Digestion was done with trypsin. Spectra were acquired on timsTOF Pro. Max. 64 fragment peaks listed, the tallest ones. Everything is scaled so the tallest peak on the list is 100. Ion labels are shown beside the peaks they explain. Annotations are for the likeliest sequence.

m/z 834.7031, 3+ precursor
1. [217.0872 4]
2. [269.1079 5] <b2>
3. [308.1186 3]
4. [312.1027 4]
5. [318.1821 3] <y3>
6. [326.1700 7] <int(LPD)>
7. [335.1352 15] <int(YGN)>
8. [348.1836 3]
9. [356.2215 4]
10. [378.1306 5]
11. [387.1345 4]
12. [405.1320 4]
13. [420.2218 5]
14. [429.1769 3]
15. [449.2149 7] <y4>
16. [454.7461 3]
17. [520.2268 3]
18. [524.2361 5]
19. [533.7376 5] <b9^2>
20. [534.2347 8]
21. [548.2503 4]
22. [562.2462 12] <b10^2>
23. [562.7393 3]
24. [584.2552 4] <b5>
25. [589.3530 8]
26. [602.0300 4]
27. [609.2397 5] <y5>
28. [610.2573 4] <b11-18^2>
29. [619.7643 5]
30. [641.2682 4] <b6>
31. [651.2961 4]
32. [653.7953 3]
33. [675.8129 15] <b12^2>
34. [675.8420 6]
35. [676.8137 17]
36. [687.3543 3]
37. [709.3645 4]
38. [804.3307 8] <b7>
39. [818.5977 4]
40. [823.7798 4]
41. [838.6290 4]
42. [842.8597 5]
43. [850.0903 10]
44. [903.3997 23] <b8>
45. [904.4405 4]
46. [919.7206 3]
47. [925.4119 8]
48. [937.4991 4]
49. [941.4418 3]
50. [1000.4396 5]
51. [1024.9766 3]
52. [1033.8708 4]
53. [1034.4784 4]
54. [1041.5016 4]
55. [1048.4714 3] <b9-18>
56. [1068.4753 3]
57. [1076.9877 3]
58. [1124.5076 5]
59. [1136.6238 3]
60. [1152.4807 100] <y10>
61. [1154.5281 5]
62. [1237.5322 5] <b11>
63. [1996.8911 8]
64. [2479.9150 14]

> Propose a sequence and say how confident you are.
  MHSIN[+0.9840]GYVYGNLPDLSMC[+57.0215]MGNK	0.95